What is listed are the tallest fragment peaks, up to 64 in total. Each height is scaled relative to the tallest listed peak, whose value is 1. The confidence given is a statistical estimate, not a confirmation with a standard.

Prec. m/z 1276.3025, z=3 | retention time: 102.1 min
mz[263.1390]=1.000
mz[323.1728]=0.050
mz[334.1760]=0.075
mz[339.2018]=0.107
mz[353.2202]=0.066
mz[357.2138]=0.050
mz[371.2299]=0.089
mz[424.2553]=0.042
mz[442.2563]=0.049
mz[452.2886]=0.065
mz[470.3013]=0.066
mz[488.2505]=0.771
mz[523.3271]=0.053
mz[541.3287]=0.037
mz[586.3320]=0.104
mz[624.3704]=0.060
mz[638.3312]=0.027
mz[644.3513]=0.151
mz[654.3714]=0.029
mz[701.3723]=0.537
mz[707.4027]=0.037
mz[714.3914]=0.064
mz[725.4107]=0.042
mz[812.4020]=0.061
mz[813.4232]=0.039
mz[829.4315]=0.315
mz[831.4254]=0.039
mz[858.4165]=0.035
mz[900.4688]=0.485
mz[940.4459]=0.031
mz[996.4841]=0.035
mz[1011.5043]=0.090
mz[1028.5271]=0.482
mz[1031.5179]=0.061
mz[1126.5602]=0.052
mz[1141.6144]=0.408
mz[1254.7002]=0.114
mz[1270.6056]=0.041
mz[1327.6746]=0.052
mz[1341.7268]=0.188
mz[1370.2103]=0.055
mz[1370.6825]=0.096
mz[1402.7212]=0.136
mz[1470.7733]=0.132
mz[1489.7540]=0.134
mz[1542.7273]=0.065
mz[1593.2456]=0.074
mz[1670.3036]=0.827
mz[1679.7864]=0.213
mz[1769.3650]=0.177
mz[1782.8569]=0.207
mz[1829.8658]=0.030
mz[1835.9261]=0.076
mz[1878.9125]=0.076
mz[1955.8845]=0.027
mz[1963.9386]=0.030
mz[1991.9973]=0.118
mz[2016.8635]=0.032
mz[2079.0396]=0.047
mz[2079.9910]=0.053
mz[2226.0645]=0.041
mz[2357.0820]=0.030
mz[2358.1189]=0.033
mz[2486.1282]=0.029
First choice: VASVLATTTEDTGRSPEYLSFMESLLQAQGRPGAPF
Match confidence: 99%
Modified residues: none | Chemical formula: C168H264N44O56S | Error: -0.7 ppm | Backbone bonds with an ion: 24 of 35 | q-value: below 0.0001 | From protein: Lysine-specific demethylase 4B (Kdm4b, Q91VY5) | Organism: Mus musculus | Neutral mass: 3825.886 Da | Order taken from the database: V1-V4, T9-R14, P16-E17, P32-G33, P35-F36
Identified fragments:
* 263.1390 = y2
* 1670.3036 = b31²⁺
* 488.2505 = y5
* 701.3723 = y7
* 900.4688 = y9
* 1028.5271 = y10
* 1141.6144 = y11
* 829.4315 = y8
* 1782.8569 = b34²⁺
* 1341.7268 = y13
* 644.3513 = y6
* 1402.7212 = b14
* 1489.7540 = b15
* 1470.7733 = y14
* 1991.9973 = b19
* 1254.7002 = y12
* 339.2018 = b4-H2O
* 1011.5043 = y10-NH3
* 371.2299 = ASVL internal
* 1835.9261 = y17
* 1878.9125 = b18
* 334.1760 = y3
* 1593.2456 = y29²⁺
* 470.3013 = b5
* 452.2886 = b5-H2O
* 1542.7273 = y28²⁺
* 1031.5179 = b20-NH3²⁺
* 812.4020 = y8-NH3
* 624.3704 = b7-H2O
* 523.3271 = b6-H2O
* 357.2138 = b4
* 323.1728 = PGAP internal
* 2079.0396 = b20
* 725.4107 = b8-H2O
* 1270.6056 = parent-NH3³⁺
* 2226.0645 = b21
* 541.3287 = b6
* 996.4841 = b19²⁺
* 858.4165 = b17²⁺

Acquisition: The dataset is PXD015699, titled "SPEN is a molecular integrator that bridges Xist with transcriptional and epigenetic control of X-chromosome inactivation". The analysed material came from Mus musculus. Nuclear extracts from 50 million cells, sonication and Benzonase digestion, overnight GFP-trap magnetic agarose immunoprecipitation, five washes. Conditions of this sample: material: nuclear extract; extract: GFP-trap immunoprecipitate. Cleavage enzyme: trypsin. MS instrument: Q Exactive HF-X | fragmentation: HCD.